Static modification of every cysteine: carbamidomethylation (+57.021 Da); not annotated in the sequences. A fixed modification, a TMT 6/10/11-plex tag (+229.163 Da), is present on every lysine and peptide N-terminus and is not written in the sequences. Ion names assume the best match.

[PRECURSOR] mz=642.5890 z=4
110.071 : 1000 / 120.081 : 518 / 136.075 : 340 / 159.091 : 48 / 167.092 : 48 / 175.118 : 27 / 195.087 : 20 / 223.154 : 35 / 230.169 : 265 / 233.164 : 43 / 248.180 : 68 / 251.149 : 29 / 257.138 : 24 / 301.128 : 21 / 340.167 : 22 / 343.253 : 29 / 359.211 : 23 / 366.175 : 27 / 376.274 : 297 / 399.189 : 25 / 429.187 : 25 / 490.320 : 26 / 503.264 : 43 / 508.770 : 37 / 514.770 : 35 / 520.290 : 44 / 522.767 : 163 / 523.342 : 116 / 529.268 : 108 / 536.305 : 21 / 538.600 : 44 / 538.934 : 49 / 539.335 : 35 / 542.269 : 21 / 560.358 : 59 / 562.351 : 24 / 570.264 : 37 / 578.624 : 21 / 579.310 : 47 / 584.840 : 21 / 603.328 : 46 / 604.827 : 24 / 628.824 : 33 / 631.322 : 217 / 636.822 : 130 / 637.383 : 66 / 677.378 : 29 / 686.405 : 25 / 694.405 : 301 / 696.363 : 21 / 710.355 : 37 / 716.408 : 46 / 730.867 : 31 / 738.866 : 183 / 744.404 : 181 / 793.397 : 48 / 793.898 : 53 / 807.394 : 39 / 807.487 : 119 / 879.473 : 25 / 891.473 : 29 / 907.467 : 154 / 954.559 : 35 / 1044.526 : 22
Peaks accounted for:
- 110.071: immonium H
- 120.081: immonium F
- 167.092: GH-CO internal
- 195.087: GH internal
- 230.169: cleaved tag
- 301.128: FH(+15.99) internal
- 359.211: b1
- 376.274: y1
- 503.264: b3
- 522.767: b7++
- 523.342: y2
- 538.600: b12+++
- 538.934: b12+++ isotope
- 542.269: QLFH(+15.99) internal
- 579.310: b8++
- 603.328: a4
- 631.322: b4
- 636.822: b9++
- 637.383: y3
- 677.378: y4-NH3
- 694.405: y4
- 710.355: b10++
- 716.408: a5
- 738.866: b11++
- 744.404: b5
- 807.394: b12++
- 807.487: y5
- 891.473: b6
- 954.559: y6
- 1044.526: b7
Suggested sequence: ESGQLFH(+15.99)IDFGHFLGNFK
Match probability: 0.70
Runners-up: other, 0.30
Neutral mass: 2566.327 Da

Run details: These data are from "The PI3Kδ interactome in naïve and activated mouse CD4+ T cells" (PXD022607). Sample from Mus musculus. Sample conditions: material: CD4+ T cell blasts; extract: streptavidin affinity purification; mixed: p110δ-AviTag vs control pull-down, unstimulated vs TCR-stimulated. The proteins were cleaved with trypsin. Spectra from Q Exactive Plus, fragmentation method HCD.